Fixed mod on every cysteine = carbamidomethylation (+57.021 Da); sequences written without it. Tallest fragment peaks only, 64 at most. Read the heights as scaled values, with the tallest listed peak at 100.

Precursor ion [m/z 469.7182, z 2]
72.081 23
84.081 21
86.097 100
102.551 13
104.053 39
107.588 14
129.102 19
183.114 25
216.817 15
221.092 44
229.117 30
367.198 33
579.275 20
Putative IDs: {"LDMPDGYK": "good, 90%"}
Molecular formula: C41H63N9O14S; Calculated mass: 937.4215 Da; Share of listed intensity explained: 77%; Bond coverage: 3 of 7; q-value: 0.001; Source protein: site-specific DNA-methyltransferase (adenine-specific) (hsdM, A0A0H2ZNQ8); Observed mass: 937.422 Da; Residues the ladder does not order: L1-D2, P4-D5, G6-K8
Ion assignments: {"86.097": "imm(L/I)", "221.092": "int(GY)", "104.053": "imm(M)", "367.198": "y3", "229.117": "b2", "84.081": "imm(K-NH3)", "579.275": "y5", "129.102": "y1-H2O"}

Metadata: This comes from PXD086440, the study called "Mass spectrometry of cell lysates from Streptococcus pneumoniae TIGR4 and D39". The study covers Streptococcus pneumoniae TIGR4 and Streptococcus pneumoniae D39. Recorded for this sample: strain: D39; genotype: wild type; material: cell lysate; extract: size-exclusion fractions 4-5, >10 kDa, SDS-PAGE band. The peptides result from digestion with trypsin. Data acquired on Q Exactive HF.